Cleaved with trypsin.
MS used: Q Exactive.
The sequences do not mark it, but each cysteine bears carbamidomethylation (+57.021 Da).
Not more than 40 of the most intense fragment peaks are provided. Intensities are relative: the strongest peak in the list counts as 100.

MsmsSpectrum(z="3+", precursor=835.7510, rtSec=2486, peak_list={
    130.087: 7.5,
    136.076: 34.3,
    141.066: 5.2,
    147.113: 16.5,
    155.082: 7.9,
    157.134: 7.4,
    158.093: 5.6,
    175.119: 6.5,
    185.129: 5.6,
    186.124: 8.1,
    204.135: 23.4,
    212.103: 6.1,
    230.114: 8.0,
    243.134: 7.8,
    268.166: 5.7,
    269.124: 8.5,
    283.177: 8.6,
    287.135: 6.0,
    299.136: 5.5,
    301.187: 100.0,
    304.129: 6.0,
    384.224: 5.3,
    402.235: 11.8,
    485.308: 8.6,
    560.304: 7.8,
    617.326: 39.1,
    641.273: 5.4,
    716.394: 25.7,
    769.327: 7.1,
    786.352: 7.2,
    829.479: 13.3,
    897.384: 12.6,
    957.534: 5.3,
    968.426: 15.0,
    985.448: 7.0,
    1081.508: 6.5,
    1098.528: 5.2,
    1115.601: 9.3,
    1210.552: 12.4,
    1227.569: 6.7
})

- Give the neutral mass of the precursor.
  2504.231 Da, the result of (m/z minus 1.00728) times 3.

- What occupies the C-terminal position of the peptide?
  K, that is, lysine.

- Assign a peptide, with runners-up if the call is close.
  QGTFHSQQALEYGTQLVGGTTPGK - confident

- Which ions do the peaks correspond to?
  301.187 → y3
617.326 → y7
136.076 → immonium Y
716.394 → y8
204.135 → y2
147.113 → y1
968.426 → b9-NH3
829.479 → y9
897.384 → b8-NH3
1210.552 → b11-NH3
402.235 → y4
1115.601 → y12
283.177 → y3-H2O
269.124 → b3-H2O
186.124 → y2-H2O
230.114 → int. TQ
155.082 → int. PG
243.134 → int. LE
560.304 → y6
130.087 → y1-NH3
157.134 → int. AL-CO
786.352 → b7
769.327 → b7-NH3
985.448 → b9
1227.569 → b11
1081.508 → b10-NH3
212.103 → int. TQ-H2O
287.135 → b3
185.129 → int. AL
158.093 → a2
641.273 → b6-NH3
384.224 → y4-H2O
957.534 → y10
1098.528 → b10

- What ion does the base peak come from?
  m/z 301.187 is y3: the last 3 residues (PGK), charge 1+.